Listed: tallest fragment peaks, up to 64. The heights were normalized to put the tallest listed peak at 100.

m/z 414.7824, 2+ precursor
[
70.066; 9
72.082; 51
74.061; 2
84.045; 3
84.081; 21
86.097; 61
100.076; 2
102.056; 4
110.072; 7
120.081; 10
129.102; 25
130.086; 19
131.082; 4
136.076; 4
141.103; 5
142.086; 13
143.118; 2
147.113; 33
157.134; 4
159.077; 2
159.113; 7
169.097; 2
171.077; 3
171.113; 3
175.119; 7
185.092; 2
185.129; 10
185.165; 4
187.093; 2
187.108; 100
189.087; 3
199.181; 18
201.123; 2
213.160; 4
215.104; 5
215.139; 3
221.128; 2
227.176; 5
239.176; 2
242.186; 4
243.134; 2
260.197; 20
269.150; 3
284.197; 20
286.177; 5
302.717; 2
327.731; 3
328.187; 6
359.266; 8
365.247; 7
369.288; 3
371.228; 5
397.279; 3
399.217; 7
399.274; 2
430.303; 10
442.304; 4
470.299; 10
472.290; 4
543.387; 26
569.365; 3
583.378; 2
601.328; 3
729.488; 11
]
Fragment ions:
- 147.113: y1
- 260.197: y2
- 359.266: y3
- 430.303: y4
- 543.387: y5
- 729.488: y6
- 365.247: y6 2+
- 286.177: b2
- 470.299: b4
- 569.365: b5
- 129.102: y1-H2O
- 130.086: y1-NH3
- 242.186: y2-H2O
- 269.150: b2-NH3
- 442.304: a4
- 143.118: int(AV-CO)
- 157.134: int(LA-CO)
- 171.113: int(AV)
- 185.129: int(LA)
- 185.165: int(VL-CO)
- 213.160: int(VL)
- 284.197: int(LAV)
- 371.228: int(K[+58.0055]LA)
- 397.279: int(LAVL)
- 72.082: immonium V
- 84.081: immonium K-NH3
- 86.097: immonium L/I
Ranking:
* VK[+58.0055]LAVLK - 75%

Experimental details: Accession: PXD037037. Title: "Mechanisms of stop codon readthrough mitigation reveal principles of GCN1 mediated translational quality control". Organisms in this study: Caenorhabditis elegans and Homo sapiens. Digestion was done with trypsin. Acquisition: HCD on Q Exactive HF.